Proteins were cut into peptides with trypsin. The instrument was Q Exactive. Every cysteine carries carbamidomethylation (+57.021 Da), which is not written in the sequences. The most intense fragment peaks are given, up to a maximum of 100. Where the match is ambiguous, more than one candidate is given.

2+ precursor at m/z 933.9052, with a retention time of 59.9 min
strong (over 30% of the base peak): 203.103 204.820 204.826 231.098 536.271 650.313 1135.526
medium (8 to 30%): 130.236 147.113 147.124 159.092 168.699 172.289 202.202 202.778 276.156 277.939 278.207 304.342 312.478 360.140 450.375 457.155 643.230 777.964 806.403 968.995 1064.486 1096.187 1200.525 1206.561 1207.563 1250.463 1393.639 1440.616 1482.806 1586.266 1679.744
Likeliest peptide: TEEDWAAEEGVNPYEK 99%
Mods: none; Elemental formula: C81H115N19O32; Calculated monoisotopic mass: 1865.7956 Da; Precursor error: +0.2 ppm; Cleavages seen: 10 of 15; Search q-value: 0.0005; Precursor neutral mass: 1865.796 Da; Cleavage: one end was not made by the enzyme; Order not fixed by the main ion series: T1-E2, D4-W5, G10-V11, P13-Y14
Peak assignments:
y1: 147.113
y2: 276.156
y4: 536.271
y5: 650.313
y7: 806.403
y9: 1064.486
y10: 1135.526
y11: 1206.561
b2: 231.098
b3: 360.140
b4-H2O: 457.155
b5-H2O: 643.230
a2: 203.103
W immonium: 159.092
y11 isotope: 1207.563